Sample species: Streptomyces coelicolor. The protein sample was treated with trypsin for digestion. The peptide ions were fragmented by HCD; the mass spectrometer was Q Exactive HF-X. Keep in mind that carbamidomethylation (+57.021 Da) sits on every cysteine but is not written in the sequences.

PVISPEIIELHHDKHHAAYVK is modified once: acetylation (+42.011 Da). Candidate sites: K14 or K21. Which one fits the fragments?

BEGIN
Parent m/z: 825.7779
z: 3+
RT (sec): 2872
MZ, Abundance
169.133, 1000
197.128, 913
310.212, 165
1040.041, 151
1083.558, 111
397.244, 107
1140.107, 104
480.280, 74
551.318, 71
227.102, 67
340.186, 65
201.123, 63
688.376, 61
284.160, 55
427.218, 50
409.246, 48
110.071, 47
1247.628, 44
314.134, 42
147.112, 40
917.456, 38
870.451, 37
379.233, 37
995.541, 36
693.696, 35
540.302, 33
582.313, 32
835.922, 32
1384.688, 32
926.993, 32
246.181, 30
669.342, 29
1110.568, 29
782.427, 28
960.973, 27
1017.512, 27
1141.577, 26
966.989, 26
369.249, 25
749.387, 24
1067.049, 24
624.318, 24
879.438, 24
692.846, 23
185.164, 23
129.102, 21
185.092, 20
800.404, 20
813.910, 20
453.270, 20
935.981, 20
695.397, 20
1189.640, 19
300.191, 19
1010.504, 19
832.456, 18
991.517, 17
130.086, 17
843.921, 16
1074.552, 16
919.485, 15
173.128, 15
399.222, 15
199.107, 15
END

Site = K14; peptide = PVISPEIIELHHDK(+42.01)HHAAYVK. Agreement with y4 at 480.280, y5 at 551.318 and y6 at 688.376 is found for K14 but not for K21.

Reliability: 99%
Peak identities: 147.112 -> y1 | 246.181 -> y2 | 409.246 -> y3 | 480.280 -> y4 | 551.318 -> y5 | 688.376 -> y6 | 995.541 -> y8 | 1110.568 -> y9 | 1247.628 -> y10 | 624.318 -> y10^2 | 1384.688 -> y11 | 692.846 -> y11^2 | 749.387 -> y12^2 | 813.910 -> y13^2 | 870.451 -> y14^2 | 926.993 -> y15^2 | 991.517 -> y16^2 | 1040.041 -> y17^2 | 1083.558 -> y18^2 | 1140.107 -> y19^2 | 1189.640 -> y20^2 | 197.128 -> b2 | 310.212 -> b3 | 397.244 -> b4 | 129.102 -> y1-H2O | 130.086 -> y1-NH3 | 1074.552 -> y18-H2O^2 | 379.233 -> b4-H2O | 169.133 -> a2 | 369.249 -> a4 | 173.128 -> int. IS-CO | 185.092 -> int. SP | 199.107 -> int. PE-CO | 201.123 -> int. IS | 227.102 -> int. PE | 300.191 -> int. VIS | 314.134 -> int. SPE | 340.186 -> int. PEI | 427.218 -> int. ISPE | 453.270 -> int. PEII | 582.313 -> int. PEIIE | 695.397 -> int. PEIIEL | 110.071 -> imm(H)